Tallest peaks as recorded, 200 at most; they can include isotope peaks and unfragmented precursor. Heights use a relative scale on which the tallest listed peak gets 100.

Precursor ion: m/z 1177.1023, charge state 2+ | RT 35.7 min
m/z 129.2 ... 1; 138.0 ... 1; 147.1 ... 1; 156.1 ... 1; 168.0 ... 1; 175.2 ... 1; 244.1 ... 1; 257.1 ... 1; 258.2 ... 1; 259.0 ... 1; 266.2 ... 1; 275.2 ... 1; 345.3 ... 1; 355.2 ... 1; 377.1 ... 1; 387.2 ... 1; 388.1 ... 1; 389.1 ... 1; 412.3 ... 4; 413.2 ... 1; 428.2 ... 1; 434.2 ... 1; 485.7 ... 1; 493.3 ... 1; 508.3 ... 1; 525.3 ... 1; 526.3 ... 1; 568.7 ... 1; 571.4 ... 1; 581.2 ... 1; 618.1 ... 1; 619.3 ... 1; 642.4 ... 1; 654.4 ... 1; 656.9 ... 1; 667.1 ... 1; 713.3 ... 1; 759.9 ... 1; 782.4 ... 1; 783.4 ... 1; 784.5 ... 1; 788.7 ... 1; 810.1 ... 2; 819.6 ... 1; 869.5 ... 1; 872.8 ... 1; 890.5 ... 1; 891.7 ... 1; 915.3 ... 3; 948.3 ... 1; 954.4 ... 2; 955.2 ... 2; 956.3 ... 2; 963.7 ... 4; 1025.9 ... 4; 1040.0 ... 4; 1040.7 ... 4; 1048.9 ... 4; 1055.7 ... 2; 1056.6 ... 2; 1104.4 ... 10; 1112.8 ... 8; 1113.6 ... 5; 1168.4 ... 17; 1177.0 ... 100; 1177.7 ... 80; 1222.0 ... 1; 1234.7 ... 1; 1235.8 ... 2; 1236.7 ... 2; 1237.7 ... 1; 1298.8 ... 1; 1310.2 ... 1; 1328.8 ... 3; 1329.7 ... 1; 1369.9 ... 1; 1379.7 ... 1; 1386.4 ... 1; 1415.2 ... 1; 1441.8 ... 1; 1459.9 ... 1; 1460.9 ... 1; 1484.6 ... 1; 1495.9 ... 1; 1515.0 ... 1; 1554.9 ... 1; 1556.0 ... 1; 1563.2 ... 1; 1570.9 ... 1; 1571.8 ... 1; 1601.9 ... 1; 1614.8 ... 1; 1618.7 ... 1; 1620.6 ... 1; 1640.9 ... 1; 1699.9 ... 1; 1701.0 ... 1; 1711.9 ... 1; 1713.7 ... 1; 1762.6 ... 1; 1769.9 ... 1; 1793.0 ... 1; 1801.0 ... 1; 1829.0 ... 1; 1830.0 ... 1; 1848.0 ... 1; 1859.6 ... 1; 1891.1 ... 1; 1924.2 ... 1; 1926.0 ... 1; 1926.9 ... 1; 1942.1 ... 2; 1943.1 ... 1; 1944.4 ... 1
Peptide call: KLADRESALASADLEEEIHQK
Reliability: 0.99
Other contenders: nothing close
Formula: C99H165N29O37
Calculated monoisotopic mass: 2352.1921 Da
Precursor mass error: -0.9 ppm
Bond coverage: 13 of 20
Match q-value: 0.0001
Measured neutral mass: 2352.190 Da
Order not shown by the fragments: L2-D4, R5-E6, S7-L9, S11-D13
Explained peaks: 129.2: y(1)-H2O, 147.1: y(1), 275.2: y(2), 412.3: y(3), 413.2: y(3) 13C, 428.2: b(4), 508.3: y(4)-NH3, 525.3: y(4), 654.4: y(5), 782.4: b(7)-H2O, 915.3: b(17)++, 963.7: y(17)++, 1025.9: y(8), 1040.0: b(19)++, 1055.7: b(10), 1104.4: b(20)++ or y(20)-H2O++, 1112.8: y(20)++, 1168.4: precursor-H2O++, 1298.8: y(11), 1328.8: b(13), 1329.7: b(13) 13C, 1369.9: y(12), 1441.8: b(14), 1570.9: b(15), 1571.8: b(15) 13C, 1640.9: y(15), 1699.9: b(16), 1701.0: b(16) 13C, 1829.0: b(17), 1830.0: b(17) 13C, 1942.1: b(18), 1943.1: b(18) 13C

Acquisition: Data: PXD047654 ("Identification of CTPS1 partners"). The sample comes from Homo sapiens. The study asks which proteins associate with the CTP synthetase CTPS1. GFP-tagged CTPS1 or GFP alone was stably expressed in CTPS1-knockout HEK293T cells and pulled down with anti-GFP beads for interactor identification by LC-MS/MS, with four independent samples per bait. Conditions of this sample: strain: HEK293T; material: cells; extract: GFP-Trap immunoprecipitate, on-bead tryptic digest. Enzyme: trypsin. Fragment spectra were generated by HCD and measured on Orbitrap Fusion. Low-resolution MS/MS; allow 0.5 m/z on fragment masses.